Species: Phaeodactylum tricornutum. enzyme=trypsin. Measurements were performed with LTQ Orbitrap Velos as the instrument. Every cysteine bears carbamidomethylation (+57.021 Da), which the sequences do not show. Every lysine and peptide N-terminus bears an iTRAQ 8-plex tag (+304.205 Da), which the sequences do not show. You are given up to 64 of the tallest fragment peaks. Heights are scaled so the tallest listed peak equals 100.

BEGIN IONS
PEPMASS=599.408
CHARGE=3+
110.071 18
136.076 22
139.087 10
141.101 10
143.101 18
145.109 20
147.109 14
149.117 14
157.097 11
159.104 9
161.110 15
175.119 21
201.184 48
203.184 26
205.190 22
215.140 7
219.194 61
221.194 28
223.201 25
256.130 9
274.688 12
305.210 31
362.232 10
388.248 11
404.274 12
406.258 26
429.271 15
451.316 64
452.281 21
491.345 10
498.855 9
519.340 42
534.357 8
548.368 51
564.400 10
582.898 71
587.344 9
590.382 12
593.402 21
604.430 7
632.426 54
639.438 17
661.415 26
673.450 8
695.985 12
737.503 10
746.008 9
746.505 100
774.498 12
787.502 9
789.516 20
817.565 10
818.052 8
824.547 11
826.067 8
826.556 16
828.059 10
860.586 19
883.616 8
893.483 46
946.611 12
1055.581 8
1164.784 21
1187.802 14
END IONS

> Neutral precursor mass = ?
M = (m/z − 1.00728) × 3 = 1795.202 Da.

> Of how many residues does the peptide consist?
The peptide has 8 residues.

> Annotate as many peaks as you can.
- 451.316: y(1) +K
- 883.616: y(2) +K
- 498.855: y(3)++ +L
- 1164.784: y(5) +PA
- 582.898: y(5)++
- 639.438: y(6)++ +L
- 695.985: y(7)++ +L
- 406.258: b(1) +T
- 519.340: b(2) +L
- 632.426: b(3) +L
- 673.450: b(7)++
- 491.345: a(2)
- 604.430: a(3)
- 593.402: precursor-H2O+++
- 305.210: tag ion

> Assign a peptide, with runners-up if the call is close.
- TLLPALKK	99%

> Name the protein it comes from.
B12-binding domain-containing protein (PTTT1_LOCUS54010, A0A8J9X9D2), residues 384 to 391.